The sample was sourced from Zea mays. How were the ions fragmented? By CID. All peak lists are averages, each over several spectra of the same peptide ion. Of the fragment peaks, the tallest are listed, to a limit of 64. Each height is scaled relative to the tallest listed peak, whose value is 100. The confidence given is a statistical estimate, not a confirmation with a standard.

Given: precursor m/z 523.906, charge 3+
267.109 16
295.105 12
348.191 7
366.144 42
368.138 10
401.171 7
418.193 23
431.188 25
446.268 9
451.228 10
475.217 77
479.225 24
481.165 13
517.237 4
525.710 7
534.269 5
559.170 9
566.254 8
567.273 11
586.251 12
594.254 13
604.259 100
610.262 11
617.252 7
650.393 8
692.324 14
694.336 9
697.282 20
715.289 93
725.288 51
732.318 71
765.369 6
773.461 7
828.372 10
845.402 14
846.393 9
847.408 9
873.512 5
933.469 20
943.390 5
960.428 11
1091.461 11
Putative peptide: YMALMDLQEGNER (high, 99%)
Monoisotopic mass: 1568.6963 Da; Residues whose order the peaks leave open: Y1-M2, N11-R13
Peaks accounted for:
418.193 → y3
475.217 → y4
604.259 → y5
732.318 → y6
845.402 → y7
960.428 → y8
1091.461 → y9
295.105 → b2
366.144 → b3
479.225 → b4
610.262 → b5
725.288 → b6
401.171 → y3-NH3
586.251 → y5-H2O
715.289 → y6-NH3
828.372 → y7-NH3
943.390 → y8-NH3
594.254 → y10-NH3++
267.109 → a2
451.228 → a4
431.188 → int(ALMD)
846.393 → y7 isotope
847.408 → y7 2nd isotope